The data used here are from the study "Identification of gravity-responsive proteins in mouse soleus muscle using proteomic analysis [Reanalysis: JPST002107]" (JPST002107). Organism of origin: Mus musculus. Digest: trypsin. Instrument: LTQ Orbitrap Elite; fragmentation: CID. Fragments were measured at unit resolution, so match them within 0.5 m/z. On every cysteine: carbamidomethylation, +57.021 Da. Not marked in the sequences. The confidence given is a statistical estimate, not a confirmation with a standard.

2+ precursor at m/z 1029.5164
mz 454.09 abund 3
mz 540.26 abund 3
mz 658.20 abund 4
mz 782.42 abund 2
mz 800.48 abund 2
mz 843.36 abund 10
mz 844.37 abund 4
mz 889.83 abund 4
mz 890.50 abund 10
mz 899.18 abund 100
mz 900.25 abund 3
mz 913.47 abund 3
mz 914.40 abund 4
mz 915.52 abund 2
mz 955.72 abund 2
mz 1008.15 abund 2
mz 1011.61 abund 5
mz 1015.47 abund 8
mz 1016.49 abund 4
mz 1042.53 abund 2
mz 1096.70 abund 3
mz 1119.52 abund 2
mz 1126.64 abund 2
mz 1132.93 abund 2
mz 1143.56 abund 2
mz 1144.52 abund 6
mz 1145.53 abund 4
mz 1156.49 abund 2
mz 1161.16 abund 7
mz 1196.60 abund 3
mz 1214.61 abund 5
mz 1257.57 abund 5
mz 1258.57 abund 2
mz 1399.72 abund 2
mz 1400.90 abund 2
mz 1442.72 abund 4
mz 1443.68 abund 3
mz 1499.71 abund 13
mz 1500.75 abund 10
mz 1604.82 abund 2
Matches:
  FLPTVGGQLETAGQGFSYGK at M+1 [moderate]
  FLPTVGGQLETAGQ(+0.98)GFSYGK [very weak]
From protein: Myozenin-1 (Myoz1, Q9JK37) | Location: 90-109 | Observed mass: 2057.018 Da (M+1 peak)
Fragment ions for the first candidate:
y4: 454.09
y6: 658.20
y8: 843.36
y9: 914.40
y10: 1015.47
y11: 1144.52
y12: 1257.57
y14: 1442.72
y15: 1499.71
y18^2: 899.18
b8: 800.48
b9: 913.47
b10: 1042.53
b11: 1143.56
b12: 1214.61
b14: 1399.72
b5-H2O: 540.26
b8-H2O: 782.42
b12-H2O: 1196.60
y8 M+1: 844.37
y9 M+1: 915.52
y10 M+1: 1016.49
y11 M+1: 1145.53
y12 M+1: 1258.57
b14 M+1: 1400.90
y14 M+1: 1443.68
y15 M+1: 1500.75